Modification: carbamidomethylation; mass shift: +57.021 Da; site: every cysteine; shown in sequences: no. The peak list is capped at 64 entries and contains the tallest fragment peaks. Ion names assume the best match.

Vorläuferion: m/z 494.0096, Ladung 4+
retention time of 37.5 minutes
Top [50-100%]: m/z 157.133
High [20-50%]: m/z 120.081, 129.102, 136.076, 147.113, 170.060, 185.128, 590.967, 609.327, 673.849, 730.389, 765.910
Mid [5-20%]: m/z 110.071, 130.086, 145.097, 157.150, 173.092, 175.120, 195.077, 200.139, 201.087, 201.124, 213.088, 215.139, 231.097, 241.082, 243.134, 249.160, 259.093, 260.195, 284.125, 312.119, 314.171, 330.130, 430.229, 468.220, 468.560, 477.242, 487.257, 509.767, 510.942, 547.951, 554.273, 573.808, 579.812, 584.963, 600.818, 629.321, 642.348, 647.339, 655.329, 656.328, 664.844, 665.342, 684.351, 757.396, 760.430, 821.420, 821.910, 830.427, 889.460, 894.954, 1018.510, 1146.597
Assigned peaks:
- 129.102: y1-H2O
- 130.086: y1-NH3
- 147.113: y1
- 157.133: a2
- 173.092: y3-NH3^2
- 185.128: b2
- 200.139: internal AK
- 201.087: internal EA
- 215.139: internal LE-CO
- 231.097: internal EE-CO
- 241.082: internal EE-H2O
- 243.134: internal LE
- 259.093: internal EE
- 312.119: internal EEA-H2O
- 314.171: b3
- 330.130: internal EEA
- 487.257: y12^3
- 510.942: y13^3
- 573.808: y9^2
- 600.818: y10-NH3^2
- 609.327: y10^2
- 647.339: y5
- 655.329: b12-NH3^2
- 664.844: y11-H2O^2
- 665.342: y11-NH3^2
- 673.849: y11^2
- 730.389: y12^2
- 757.396: y13-NH3^2
- 760.430: y6
- 765.910: y13^2
- 821.420: y14-H2O^2
- 821.910: y14-NH3^2
- 830.427: y14^2
- 894.954: y15^2
- 1018.510: y8
Putative peptide: ALEEALEAKEELERTNK, probability 99%
Precursor mass error: -1.0 ppm | Share of listed intensity explained: 65% | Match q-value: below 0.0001 | Precursor neutral mass: 1972.009 Da | Order taken from the database: A1-L2, E13-N16

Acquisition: The study covers Homo sapiens and Mus musculus. Proteins were subjected to digestion with trypsin. Fragment ions were generated by HCD.